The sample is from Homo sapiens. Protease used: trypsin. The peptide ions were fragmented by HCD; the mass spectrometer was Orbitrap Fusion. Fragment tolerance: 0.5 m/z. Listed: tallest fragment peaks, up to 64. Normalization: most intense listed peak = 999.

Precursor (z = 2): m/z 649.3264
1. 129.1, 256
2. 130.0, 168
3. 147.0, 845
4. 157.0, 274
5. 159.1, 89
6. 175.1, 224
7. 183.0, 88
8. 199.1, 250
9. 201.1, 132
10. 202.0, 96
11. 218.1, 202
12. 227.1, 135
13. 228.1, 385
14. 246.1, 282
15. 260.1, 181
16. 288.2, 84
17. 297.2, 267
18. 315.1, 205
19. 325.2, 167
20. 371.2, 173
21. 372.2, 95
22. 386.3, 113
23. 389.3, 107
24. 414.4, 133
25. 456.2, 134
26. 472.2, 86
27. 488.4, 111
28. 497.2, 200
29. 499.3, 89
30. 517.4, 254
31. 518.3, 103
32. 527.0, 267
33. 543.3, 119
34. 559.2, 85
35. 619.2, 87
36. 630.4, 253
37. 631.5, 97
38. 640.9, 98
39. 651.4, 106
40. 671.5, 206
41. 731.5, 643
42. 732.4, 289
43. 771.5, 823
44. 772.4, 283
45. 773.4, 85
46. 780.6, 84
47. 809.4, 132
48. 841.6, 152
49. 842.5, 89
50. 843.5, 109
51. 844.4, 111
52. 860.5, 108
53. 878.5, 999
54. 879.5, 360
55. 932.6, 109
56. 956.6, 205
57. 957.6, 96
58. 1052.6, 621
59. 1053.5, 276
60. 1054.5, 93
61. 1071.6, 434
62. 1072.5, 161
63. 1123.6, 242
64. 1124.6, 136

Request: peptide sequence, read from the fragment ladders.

The precursor at m/z 649.3264 with charge 2+ has a neutral mass of 1296.638 Da.

Series: y; read from: C-terminus; start: water plus a proton (19.018):
y2 260.1: +241.1 = tentatively K/Q + L/I, order unknown
y3 389.3: +129.2 = E
y4 517.4: +128.1 = K/Q
y5 630.4: +113.0 = L/I
y6 731.5: +101.1 = T
y7 878.5: +147.0 = F
y(n) 1052.6: +174.1 = a gap consistent with S + S
y(n) 1123.6: +71.0 = A
Delta mass, final y ion to intact peptide (MH+): 174.0 = a gap consistent with S + S

We read the b series from the N-terminus, starting from a proton (1.007):
b2 175.1: +174.1 = a gap consistent with S + S
b3 246.1: +71.0 = A

These singly charged ions give only part of the sequence: <174.1>A<174.1>FTL(K/Q)E<241.1>. Leu and Ile weigh the same, so both are written L.

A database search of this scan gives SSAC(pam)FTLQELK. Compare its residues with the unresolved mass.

- SS: calculated 174.064, observed 174.1
- C(pam): calculated 174.046, observed 174.1
- LK: calculated 241.179, observed 241.1
Whole peptide: calculated 1296.638 Da, measured 1296.638.

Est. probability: 0.90
Explained peaks:
129.1 y1-H2O
147.0 a2 or y1
157.0 b2-H2O
175.1 b2
218.1 a3
228.1 b3-H2O
246.1 b3
260.1 y2
389.3 y3
499.3 y4-H2O
517.4 y4
518.3 y4 iso1
527.0 y8++
630.4 y5
631.5 y5 iso1
731.5 y6
732.4 y6 iso1
860.5 y7-H2O
878.5 y7
879.5 y7 iso1
1052.6 y8
1053.5 y8 iso1
1123.6 y9
1124.6 y9 iso1